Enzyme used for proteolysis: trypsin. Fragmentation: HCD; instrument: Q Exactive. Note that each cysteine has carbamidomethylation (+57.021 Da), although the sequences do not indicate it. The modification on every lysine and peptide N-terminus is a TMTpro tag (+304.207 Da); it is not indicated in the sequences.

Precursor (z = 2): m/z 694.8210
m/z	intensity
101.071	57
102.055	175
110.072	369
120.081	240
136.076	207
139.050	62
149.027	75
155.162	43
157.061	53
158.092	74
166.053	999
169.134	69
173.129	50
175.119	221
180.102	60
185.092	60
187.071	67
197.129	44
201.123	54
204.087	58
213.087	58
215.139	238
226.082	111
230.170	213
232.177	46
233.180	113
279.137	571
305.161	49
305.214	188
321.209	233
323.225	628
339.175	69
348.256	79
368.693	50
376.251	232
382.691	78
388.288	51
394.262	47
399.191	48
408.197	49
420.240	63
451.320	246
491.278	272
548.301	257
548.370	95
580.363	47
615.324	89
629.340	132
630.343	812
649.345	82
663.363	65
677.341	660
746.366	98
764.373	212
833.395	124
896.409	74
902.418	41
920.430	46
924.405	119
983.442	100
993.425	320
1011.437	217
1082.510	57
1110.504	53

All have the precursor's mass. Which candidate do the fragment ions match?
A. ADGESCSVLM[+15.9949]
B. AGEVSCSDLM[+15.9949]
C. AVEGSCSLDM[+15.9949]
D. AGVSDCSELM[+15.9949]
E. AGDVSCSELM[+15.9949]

A = ADGESCSVLM[+15.9949]. Matches (b and y ions) = 10 for A, 4 for B, 2 for C, 4 for D and 5 for E.

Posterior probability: 0.99
Fragment assignments:
ion	m/z
y1+	166.05
y2+	279.14
b1+	376.25
b2+	491.28
b3+	548.30
b4+	677.34
b5+	764.37
b6+	924.41
b7+	1011.44
b8+	1110.50
y2-CH4SO+	215.14
b5-H2O+	746.37
b7-H2O+	993.43
a1+	348.26
a4+	649.35
a6+	896.41
a7+	983.44
a8+	1082.51
immonium E	102.06
tag ion	305.21